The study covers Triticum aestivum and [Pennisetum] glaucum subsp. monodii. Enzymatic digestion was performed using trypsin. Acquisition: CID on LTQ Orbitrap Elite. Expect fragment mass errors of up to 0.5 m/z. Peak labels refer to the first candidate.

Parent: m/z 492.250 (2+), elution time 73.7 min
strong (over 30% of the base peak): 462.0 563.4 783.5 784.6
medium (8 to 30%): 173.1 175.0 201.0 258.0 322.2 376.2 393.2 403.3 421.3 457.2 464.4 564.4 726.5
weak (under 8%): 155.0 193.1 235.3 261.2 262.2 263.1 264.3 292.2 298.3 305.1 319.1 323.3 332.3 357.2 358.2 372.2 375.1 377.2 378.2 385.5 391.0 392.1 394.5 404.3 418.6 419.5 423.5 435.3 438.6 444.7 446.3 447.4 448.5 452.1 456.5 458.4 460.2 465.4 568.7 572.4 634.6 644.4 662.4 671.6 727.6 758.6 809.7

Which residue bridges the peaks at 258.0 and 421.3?
Delta = 163.3; match: tyrosine (Y) (residue mass 163.1).

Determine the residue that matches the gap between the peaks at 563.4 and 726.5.
Spacing 163.1 -> tyrosine (Y), residue mass 163.1.

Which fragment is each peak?
175.0  y(1)
322.2  y(2)
435.3  y(3)
563.4  y(5)
726.5  y(6)
783.5  y(7)
457.2  y(8)^2
201.0  b(2)
258.0  b(3)
421.3  b(4)
662.4  b(7)
403.3  b(4)-H2O
644.4  b(7)-H2O
173.1  a(2)
393.2  a(4)
404.3  b(4)-H2O M+1
564.4  y(5) M+1
727.6  y(6) M+1
784.6  y(7) M+1

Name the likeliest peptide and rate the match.
1. AEGYAGLFR	confident

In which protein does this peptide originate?
Uncharacterized protein (LOC123112197, A0A3B6LNA6, Triticum aestivum), residues 198 to 206 (other genes whose proteins hold it: 2).

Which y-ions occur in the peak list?
y1, y2, y3, y5, y6, y7 and y8.

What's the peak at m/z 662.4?
m/z 662.4 is identified as b(7), representing the first 7 residues (AEGYAGL), charge 1+.

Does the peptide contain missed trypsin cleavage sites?
Zero missed sites.